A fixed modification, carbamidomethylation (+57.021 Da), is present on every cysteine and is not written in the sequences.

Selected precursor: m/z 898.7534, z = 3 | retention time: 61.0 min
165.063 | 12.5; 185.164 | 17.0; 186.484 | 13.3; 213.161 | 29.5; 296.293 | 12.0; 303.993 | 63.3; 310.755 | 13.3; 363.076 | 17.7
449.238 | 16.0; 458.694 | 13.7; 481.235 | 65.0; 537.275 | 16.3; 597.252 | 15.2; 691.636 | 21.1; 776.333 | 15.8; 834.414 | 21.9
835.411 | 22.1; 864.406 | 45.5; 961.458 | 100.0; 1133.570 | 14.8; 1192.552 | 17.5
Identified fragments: 597.252 y5, 864.406 y8, 961.458 y9, 481.235 y9 2+, 213.161 b2, 449.238 y9-CH4SO 2+, 185.164 a2
Possible sequences:
1. VLVSGPATDYEVNGTDDPPAVEM(+15.99)SSK	low, 60%
Neutral mass: 2693.238 Da

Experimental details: The analysed material came from Danio rerio. Digest: trypsin. Instrument used: Q Exactive HF. Fragmentation used: HCD.